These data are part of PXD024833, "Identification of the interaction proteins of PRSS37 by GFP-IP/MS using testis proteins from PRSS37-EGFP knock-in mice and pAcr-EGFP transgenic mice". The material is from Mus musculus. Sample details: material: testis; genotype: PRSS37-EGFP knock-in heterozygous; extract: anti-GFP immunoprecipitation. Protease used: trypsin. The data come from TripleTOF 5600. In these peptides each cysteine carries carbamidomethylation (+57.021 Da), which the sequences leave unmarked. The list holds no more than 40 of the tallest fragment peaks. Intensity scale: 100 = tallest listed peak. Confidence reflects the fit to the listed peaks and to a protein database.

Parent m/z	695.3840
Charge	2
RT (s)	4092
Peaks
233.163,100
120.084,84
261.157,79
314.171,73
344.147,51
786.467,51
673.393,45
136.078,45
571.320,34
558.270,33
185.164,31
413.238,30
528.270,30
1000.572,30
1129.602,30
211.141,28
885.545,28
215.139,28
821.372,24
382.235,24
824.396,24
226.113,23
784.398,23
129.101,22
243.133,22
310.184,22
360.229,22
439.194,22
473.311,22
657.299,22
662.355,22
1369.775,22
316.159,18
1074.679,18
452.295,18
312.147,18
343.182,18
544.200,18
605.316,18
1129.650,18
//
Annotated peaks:
mz,ion
360.229,y3 +VNK
473.311,y4 +L
673.393,y6 +AE
786.467,y7 +I
885.545,y8 +V
1000.572,y9 +D
261.157,b2 +FL
1129.602,b10
233.163,a2
314.171,internal-IAE
344.147,internal-EDV
120.084,imm(F)
Best hit: FLEDVIAELVNK
Confidence: 99%
PTMs: none
Chemical formula: C64H104N14O20
Error: -1.2 ppm
Share of listed intensity explained: 47%
Bond coverage: 8 of 11
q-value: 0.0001
Source protein: Fibrous sheath-interacting protein 2 (Fsip2, A2ARZ3)
Protein positions: 5884-5895
Precursor neutral mass: 1388.753 Da
Residues the ladder does not order: F1-L2, A7-E8, N11-K12